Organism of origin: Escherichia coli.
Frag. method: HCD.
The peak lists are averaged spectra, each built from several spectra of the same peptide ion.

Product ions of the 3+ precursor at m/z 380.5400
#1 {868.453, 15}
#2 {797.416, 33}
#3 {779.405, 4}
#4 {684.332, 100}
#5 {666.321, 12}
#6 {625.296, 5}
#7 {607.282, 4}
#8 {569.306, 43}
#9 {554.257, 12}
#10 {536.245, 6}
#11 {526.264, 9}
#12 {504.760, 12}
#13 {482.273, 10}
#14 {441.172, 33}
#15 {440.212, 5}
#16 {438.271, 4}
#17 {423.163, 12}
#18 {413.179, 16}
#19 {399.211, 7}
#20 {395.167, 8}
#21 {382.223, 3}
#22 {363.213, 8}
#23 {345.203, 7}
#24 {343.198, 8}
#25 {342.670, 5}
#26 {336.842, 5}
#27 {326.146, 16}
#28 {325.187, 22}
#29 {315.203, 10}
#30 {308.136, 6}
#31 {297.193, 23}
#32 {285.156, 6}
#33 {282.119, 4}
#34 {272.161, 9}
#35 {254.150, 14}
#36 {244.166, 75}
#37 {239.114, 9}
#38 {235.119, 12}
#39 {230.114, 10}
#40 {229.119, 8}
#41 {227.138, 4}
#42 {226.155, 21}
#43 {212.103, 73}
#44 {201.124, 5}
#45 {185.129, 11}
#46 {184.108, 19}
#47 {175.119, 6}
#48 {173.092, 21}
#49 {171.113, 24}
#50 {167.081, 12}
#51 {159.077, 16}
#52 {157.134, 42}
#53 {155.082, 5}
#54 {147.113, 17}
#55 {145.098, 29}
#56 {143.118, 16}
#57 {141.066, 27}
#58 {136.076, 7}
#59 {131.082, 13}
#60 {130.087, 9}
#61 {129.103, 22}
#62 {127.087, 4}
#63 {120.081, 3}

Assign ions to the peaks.
m/z 147.113: y_1 +K
m/z 244.166: y_2 +P
m/z 482.273: y_4 +TH
m/z 569.306: y_5 +S
m/z 285.156: y_5^2
m/z 684.332: y_6 +D
m/z 342.670: y_6^2
m/z 797.416: y_7 +I
m/z 399.211: y_7^2
m/z 868.453: y_8 +A
m/z 171.113: b_2 +LG
m/z 272.161: b_3 +T
m/z 343.198: b_4 +A
m/z 129.103: y_1-H2O
m/z 130.087: y_1-NH3
m/z 226.155: y_2-H2O
m/z 227.138: y_2-NH3
m/z 363.213: y_3-H2O
m/z 666.321: y_6-H2O
m/z 779.405: y_7-H2O
m/z 504.760: y_10-H2O^2
m/z 254.150: b_3-H2O
m/z 325.187: b_4-H2O
m/z 438.271: b_5-H2O
m/z 143.118: a_2
m/z 315.203: a_4
m/z 131.082: int. GT-CO
m/z 141.066: int. GT-H2O
m/z 145.098: int. TA-CO
m/z 155.082: int. TA-H2O
m/z 157.134: int. AI-CO
m/z 159.077: int. GT
m/z 173.092: int. TA
m/z 185.129: int. AI
m/z 201.124: int. ID-CO
m/z 212.103: int. GTA-H2O
m/z 229.119: int. ID
m/z 230.114: int. GTA
m/z 235.119: int. HP
m/z 239.114: int. TH
m/z 308.136: int. STH-H2O
m/z 326.146: int. STH
m/z 441.172: int. DSTH

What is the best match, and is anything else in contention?
LGTAIDSTHPK, 99%

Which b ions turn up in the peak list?
b2, b3 and b4.

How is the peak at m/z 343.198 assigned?
m/z: 343.198 | Ion: b_4 | Description: the first 4 residues (LGTA), charge 1+